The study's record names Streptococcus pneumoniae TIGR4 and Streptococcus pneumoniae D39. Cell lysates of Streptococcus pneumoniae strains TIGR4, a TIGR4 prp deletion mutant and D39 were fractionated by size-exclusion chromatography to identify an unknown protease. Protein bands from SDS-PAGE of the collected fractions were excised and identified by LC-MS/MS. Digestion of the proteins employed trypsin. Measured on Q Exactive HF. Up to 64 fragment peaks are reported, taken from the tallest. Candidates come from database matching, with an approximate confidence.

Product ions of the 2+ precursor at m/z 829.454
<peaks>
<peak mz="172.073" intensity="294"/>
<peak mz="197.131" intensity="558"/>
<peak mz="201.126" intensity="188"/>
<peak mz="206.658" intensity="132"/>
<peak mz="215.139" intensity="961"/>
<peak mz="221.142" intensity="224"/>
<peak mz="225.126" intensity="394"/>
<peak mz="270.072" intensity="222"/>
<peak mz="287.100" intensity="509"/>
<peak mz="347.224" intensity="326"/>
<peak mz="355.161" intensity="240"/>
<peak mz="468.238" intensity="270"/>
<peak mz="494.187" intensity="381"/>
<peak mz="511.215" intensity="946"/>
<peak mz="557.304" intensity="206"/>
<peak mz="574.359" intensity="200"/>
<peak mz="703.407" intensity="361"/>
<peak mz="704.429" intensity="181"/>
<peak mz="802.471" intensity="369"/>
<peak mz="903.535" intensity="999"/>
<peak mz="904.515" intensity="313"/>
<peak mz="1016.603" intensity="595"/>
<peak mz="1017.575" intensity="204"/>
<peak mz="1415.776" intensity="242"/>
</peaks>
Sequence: EIGNDLLTVENLTVK
Confidence in the match: probable
Formula: C72H124N18O26 | Calculated mass: 1656.8934 Da | Share of listed intensity explained: 54% | Protein: ABC transporter, ATP-binding protein (SPD_2057, A0A0H2ZME2) | Position in protein: 314-328 | Residues the ladder does not order: E1-I2, G3-L6, L7-T8, N11-K15
Fragment assignments: int. GN = 172.073, int. TV = 201.126, a2 = 215.139, b2-H2O = 225.126, int. GND = 287.100, b5-H2O = 511.215, y5 = 574.359, y6 = 703.407, y7 = 802.471, y9 = 1016.603, y13 = 1415.776